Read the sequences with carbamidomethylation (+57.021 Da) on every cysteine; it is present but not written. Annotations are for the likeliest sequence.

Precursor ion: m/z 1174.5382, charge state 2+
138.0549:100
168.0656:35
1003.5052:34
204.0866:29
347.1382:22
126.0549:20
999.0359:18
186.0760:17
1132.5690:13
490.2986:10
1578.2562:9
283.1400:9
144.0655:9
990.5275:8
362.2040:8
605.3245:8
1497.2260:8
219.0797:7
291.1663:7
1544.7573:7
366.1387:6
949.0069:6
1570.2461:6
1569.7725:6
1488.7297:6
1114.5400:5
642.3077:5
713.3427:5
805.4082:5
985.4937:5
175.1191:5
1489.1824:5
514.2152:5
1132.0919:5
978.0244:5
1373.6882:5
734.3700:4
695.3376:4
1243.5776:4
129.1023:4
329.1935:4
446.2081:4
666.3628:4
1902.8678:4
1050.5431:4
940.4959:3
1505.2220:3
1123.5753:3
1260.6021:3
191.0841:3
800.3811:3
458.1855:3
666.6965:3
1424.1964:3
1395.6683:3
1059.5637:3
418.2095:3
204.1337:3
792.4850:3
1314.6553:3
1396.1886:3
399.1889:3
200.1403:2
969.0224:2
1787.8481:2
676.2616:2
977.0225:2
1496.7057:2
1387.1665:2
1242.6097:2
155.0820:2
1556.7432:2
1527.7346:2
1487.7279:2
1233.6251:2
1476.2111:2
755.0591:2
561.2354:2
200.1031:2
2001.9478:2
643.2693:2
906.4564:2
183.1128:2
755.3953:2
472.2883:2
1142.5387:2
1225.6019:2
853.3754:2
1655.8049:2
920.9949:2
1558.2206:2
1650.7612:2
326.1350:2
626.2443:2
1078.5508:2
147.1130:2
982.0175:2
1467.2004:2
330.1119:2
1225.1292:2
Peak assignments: 129.10 y1-H2O; 147.11 y1; 155.08 b2-CH4SO; 191.08 a2; 204.13 y2; 219.08 b2; 283.14 b3-CH4SO; 291.17 y3; 330.11 b3-NH3; 347.14 b3; 362.20 y4; 399.19 internal EPTA; 418.21 a4; 446.21 b4; 458.19 internal QVDD; 472.29 y5-H2O; 490.30 y5; 514.22 internal PTAED; 561.24 b5; 605.32 y6; 642.31 internal PTAEDK; 676.26 b6; 734.37 y7; 805.41 y8; 906.46 y9; 985.49 y10-H2O; 1003.51 y10; 1114.54 y11-H2O; 1142.54 precursor-CH4SO++; 1242.61 y12-H2O; 1243.58 y12-NH3; 1260.60 y12; 1373.69 y13; 1487.73 y14; 1527.73 y15-NH3; 1544.76 y15; 1655.80 y16-NH3; 1787.85 y17; 1902.87 y18; 2001.95 y19
Interpretation: M(+15.99)AQVDDQGNLQEPTAEDKASGK
Posterior probability: 99%
PTMs: oxidation on M1 | Elemental formula: C94H154N28O40S | Monoisotopic mass: 2347.0598 Da | Precursor mass error: +0.9 ppm | Observed mass: 2347.062 Da | Residues the ladder does not order: M1-A2, Q11-E12

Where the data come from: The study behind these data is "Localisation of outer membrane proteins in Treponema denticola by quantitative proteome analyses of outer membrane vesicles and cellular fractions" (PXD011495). Sample source (organism): Treponema denticola ATCC 35405. Sample details: strain: ATCC 35405. Cleaved with trypsin. Acquired on Q Exactive.